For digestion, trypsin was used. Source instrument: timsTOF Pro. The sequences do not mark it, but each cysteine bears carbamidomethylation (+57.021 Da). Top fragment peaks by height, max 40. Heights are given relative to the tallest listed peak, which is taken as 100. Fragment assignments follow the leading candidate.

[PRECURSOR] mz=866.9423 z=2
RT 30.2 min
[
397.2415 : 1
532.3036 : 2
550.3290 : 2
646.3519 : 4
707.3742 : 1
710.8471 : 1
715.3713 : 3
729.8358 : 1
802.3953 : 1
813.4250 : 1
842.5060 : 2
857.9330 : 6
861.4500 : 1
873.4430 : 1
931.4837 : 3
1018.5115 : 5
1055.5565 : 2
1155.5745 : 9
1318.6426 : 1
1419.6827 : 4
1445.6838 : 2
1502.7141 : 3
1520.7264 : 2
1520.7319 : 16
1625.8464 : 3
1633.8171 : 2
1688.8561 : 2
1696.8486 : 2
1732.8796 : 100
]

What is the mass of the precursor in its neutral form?
Multiplying (m/z − 1.00728) by 2 gives a neutral mass of 1731.870 Da.

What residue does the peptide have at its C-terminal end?
Lysine, i.e. K.

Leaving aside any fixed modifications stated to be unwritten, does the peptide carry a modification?
No, none to report.

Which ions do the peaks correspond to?
397.2415 b4-H2O | 532.3036 y5 | 646.3519 y6 | 715.3713 b6 | 857.9330 precursor-H2O^2 | 873.4430 b8 | 931.4837 y9 | 1018.5115 y10 | 1155.5745 y11 | 1318.6426 y12 | 1419.6827 y13 | 1502.7141 y14-H2O | 1520.7319 y14 | 1633.8171 y15 | 1732.8796 precursor

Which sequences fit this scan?
VITTYHSAVDNTGNLK
Est. probability: 99%

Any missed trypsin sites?
The peptide contains none.

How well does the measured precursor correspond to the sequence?
The error is -5.3 ppm, given a calculated m/z of 866.9469.